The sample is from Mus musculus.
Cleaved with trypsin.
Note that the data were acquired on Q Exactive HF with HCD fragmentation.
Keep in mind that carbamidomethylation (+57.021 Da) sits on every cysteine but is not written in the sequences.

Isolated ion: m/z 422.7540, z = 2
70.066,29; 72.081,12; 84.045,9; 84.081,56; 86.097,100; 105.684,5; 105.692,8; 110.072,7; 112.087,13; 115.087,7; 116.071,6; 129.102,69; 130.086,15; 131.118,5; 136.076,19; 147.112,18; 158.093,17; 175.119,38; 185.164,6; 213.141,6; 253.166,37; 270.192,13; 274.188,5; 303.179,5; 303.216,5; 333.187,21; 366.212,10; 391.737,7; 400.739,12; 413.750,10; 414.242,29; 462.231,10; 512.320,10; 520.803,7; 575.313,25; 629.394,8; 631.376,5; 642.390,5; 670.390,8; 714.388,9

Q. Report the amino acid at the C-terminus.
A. Residue: arginine (R).

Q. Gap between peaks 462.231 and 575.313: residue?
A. That is a gap of 113.082, so it matches leucine or isoleucine (L/I) (residue mass 113.084).

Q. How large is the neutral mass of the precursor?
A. M = (m/z − 1.00728) × 2 = 843.493 Da.

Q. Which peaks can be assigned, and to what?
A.
ion	m/z
y1	175.119
y3	333.187
y4	462.231
y5	575.313
y6^2	366.212
b2	270.192
b4	512.320
b6	670.390
y1-NH3	158.093
y6-NH3	714.388
b2-NH3	253.166
a6	642.390
precursor-H2O^2	413.750
precursor-NH3^2	414.242
E-H2O immonium	84.045
L/I immonium	86.097
R-NH3 immonium	112.087

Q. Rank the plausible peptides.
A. IRIEGTR
Assignment confidence: 0.99